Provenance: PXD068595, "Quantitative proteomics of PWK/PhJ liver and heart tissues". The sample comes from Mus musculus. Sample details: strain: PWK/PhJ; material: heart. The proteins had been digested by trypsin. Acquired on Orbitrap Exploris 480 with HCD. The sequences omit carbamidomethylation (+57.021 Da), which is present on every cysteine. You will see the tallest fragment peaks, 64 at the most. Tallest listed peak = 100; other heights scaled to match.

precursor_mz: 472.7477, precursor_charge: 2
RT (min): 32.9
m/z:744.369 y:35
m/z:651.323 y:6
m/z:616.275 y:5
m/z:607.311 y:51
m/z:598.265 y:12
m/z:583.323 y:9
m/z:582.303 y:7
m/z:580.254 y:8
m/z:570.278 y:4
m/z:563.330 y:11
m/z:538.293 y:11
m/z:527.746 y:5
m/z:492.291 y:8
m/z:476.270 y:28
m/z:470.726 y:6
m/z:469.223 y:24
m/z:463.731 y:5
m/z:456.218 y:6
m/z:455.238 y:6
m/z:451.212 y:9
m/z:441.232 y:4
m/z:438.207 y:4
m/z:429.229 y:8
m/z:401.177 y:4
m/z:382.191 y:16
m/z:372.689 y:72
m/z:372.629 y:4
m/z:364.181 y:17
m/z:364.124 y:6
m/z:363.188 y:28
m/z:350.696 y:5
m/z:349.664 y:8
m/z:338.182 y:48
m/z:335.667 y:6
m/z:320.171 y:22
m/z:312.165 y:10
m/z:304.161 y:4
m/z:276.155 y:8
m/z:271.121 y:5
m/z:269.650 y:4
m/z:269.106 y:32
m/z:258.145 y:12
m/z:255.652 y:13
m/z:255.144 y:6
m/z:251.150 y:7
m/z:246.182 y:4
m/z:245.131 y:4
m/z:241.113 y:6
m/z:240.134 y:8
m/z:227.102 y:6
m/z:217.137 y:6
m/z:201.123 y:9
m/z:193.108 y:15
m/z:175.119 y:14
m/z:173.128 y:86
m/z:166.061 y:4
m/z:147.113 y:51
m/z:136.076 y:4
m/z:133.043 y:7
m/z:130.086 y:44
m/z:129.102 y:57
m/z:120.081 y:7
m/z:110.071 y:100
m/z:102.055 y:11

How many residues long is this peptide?
The peptide is 8 residues long.

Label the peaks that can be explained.
H immonium = 110.071 | a2 = 173.128 | y6^2+ = 372.689 | y1-H2O = 129.102 | y1 = 147.113 | y5 = 607.311 | b3 = 338.182 | y1-NH3 = 130.086 | y6 = 744.369 | internal HM = 269.106 | y3 = 363.188 | y4 = 476.270 | b4 = 469.223 | b3-H2O = 320.171 | internal LHM = 382.191 | y2-H2O = 258.145 | E immonium = 102.055 | b4-H2O = 451.212 | b2 = 201.123 | y7^2+ = 429.229 | y2 = 276.155 | internal LH = 251.150 | b5 = 582.303 | internal ML-CO = 217.137 | b6-H2O = 651.323 | internal HM-CO = 241.113 | internal ML = 245.131 | y5^2+ = 304.161

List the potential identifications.
  SLHMLSEK [0.99]

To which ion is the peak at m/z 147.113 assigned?
Assignment for m/z 147.113: y1, i.e. the last residue (K), charge 1+.

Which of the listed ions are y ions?
y1, y2, y3, y4, y5, y6 and y7.

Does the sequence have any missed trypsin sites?
No missed sites.